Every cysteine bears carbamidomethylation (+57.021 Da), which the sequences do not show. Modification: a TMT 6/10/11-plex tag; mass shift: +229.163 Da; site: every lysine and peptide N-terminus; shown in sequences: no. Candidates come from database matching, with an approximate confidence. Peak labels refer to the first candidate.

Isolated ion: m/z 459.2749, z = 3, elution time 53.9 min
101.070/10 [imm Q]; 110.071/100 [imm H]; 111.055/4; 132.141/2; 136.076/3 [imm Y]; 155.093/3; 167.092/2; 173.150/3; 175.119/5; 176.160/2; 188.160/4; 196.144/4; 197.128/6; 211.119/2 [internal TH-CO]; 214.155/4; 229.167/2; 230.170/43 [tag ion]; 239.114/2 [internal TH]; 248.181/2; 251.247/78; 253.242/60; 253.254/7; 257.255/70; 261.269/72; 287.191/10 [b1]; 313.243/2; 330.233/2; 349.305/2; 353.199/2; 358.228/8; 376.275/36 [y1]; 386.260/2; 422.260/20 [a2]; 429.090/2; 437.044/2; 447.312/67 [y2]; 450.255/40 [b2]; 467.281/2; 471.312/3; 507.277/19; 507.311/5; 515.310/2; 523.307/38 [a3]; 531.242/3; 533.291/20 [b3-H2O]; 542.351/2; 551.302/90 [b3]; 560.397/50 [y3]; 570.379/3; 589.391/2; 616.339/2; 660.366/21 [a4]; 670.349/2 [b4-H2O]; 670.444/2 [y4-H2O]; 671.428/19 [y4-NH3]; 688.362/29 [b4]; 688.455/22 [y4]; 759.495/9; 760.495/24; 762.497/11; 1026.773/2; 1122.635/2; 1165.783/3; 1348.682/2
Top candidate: GYTHQLAK, 99%
Formula: C57[13C]8H104N14[15N]2O16 | Calculated monoisotopic mass: 1374.8025 Da | Mass error: +0.2 ppm | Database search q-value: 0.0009 | Measured neutral mass: 1374.803 Da | Order not fixed by the main ion series: none

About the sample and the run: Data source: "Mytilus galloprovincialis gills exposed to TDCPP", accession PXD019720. Species: Mytilus galloprovincialis. Sample details: run type: fraction series; material: gills; mixed conditions: control, solvent control (acetone) and TDCPP 10 µg/L at 7 and 28 days; extract: high pH reversed-phase peptide fraction; fraction: fraction 5. The proteins had been digested by trypsin. The data come from LTQ Orbitrap Elite.